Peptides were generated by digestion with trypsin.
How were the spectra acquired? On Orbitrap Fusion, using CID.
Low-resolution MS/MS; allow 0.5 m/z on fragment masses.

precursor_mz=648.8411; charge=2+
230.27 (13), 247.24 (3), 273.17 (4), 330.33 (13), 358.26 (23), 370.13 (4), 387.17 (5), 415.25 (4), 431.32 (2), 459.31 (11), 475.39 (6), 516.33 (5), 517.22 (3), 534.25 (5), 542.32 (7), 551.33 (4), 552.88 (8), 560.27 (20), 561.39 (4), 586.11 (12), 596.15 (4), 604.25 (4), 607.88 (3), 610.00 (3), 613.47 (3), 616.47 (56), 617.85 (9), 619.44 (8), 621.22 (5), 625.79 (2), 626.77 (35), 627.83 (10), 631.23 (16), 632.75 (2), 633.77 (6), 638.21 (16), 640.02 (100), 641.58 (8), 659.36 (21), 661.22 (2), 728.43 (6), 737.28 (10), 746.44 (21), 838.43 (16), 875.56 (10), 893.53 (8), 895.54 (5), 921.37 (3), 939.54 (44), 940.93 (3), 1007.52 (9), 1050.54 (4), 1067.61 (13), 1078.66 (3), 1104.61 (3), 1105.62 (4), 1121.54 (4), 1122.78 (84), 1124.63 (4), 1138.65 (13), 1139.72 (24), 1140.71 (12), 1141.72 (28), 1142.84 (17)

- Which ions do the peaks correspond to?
  640.02 is p-H2O 2+ | 1122.78 is b8 | 939.54 is y8 | 358.26 is b1 | 746.44 is b5 | 659.36 is b4 | 560.27 is b3 | 638.21 is y5 | 838.43 is y7 | 330.33 is a1 | 459.31 is b2 | 875.56 is b6-H2O | 737.28 is y6 | 1007.52 is b7 | 893.53 is b6 | 542.32 is b3-H2O | 728.43 is b5-H2O | 387.17 is y3-NH3 | 621.22 is y5-NH3 | 534.25 is y4-NH3 | 561.39 is b3 isotope | 551.33 is y4 | 1105.62 is b8-NH3 | 273.17 is y2-NH3 | 921.37 is y8-H2O | 1104.61 is b8-H2O | 431.32 is a2

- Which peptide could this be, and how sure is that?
  1. [TMT6plex]-QTTVSFNDR - almost certain

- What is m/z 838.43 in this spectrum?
  The m/z 838.43 peak is y7, meaning the last 7 residues (TVSFNDR), charge 1+.

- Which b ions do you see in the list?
  b1, b2, b3, b4, b5, b6, b7 and b8.

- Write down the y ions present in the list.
  y4, y5, y6, y7 and y8.